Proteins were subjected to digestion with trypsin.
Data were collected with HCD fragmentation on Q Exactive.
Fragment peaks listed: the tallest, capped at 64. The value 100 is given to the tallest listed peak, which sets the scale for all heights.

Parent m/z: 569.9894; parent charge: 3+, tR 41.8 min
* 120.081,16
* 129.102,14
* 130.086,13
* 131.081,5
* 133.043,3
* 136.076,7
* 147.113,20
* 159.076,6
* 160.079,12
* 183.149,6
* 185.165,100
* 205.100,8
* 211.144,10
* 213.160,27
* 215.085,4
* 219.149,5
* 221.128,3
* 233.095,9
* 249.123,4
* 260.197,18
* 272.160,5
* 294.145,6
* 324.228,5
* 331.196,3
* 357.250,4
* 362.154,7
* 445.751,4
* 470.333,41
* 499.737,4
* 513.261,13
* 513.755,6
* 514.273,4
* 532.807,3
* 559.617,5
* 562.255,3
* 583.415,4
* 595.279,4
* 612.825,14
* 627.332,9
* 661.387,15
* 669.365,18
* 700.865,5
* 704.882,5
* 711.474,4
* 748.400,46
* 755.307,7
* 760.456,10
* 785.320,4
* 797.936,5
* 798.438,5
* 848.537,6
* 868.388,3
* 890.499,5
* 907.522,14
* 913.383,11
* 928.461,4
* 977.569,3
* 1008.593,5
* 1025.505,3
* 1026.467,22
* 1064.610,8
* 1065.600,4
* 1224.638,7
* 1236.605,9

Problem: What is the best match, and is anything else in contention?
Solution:
- LVSALC[+57.0215]SEHQIPLIK 0.99

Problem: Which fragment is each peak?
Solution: 185.165 a(2), 748.400 y(13)(2+), 470.333 y(4), 213.160 b(2), 147.113 y(1), 260.197 y(2), 669.365 y(11)(2+), 612.825 y(10)(2+), 129.102 y(1)-H2O, 130.086 y(1)-NH3, 211.144 internal IP, 1064.610 y(9), 1224.638 y(10), 848.537 y(7), 159.076 internal SA, 183.149 internal IP-CO, 272.160 internal SAL, 704.882 y(12)(2+), 798.438 y(14)(2+)+i, 797.936 y(14)(2+), 324.228 internal IPL, 131.081 internal SA-CO, 583.415 y(5), 711.474 y(6), 977.569 y(8), 133.043 imm(C(cam)), 532.807 y(9)(2+)

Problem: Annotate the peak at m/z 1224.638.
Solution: The ion y(10) gives the peak at m/z 1224.638; it corresponds to the last 10 residues (CSEHQIPLIK), charge 1+.

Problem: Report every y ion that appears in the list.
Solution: y1, y2, y4, y5, y6, y7, y8, y9, y10, y11, y12, y13 and y14.

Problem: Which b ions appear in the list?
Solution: b2.

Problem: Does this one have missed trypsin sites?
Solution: None present.